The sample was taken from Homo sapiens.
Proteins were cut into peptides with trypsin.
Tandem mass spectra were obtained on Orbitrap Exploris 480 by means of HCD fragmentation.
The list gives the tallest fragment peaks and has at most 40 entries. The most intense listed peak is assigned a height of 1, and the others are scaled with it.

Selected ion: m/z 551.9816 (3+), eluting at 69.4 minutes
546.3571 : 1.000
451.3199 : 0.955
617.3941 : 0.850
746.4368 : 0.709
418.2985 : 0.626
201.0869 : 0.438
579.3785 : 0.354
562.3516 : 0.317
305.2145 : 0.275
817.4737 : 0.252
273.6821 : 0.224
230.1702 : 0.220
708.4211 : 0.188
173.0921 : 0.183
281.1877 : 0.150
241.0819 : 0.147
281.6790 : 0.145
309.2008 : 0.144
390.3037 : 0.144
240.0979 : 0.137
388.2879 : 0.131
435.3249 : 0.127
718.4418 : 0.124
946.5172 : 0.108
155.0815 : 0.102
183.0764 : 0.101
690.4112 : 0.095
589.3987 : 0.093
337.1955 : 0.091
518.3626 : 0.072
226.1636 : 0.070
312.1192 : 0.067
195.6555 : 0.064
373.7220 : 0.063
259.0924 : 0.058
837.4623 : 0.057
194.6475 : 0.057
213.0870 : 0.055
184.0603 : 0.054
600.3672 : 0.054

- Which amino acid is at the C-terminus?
  K (lysine).

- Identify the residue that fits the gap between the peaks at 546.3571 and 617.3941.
  Spacing 71.0370 -> alanine (A), residue mass 71.0371.

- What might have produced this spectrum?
  [+304.2071]-LQAEAEEQK[+304.2071]
Reliability: 99%
Close rivals: none found

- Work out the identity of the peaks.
  b2+ 546.3571
y1+ 451.3199
b3+ 617.3941
b4+ 746.4368
b1+ 418.2985
internal-AE 201.0869
y2+ 579.3785
y2-NH3+ 562.3516
intact tag 305.2145
b5+ 817.4737
y3+ 708.4211
internal-AE-CO 173.0921
internal-EE-H2O 241.0819
y2-NH3++ 281.6790
a1+ 390.3037
a4+ 718.4418
b6+ 946.5172
internal-AE-H2O 183.0764
y3-H2O+ 690.4112
a3+ 589.3987
a2+ 518.3626
y1++ 226.1636
internal-EE 259.0924
y4+ 837.4623
b3-NH3+ 600.3672

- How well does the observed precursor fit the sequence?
  The m/z calculates to 551.9816, so the error is 0.0 ppm.

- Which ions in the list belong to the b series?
  b1, b2, b3, b4, b5 and b6.

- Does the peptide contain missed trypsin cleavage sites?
  No missed sites.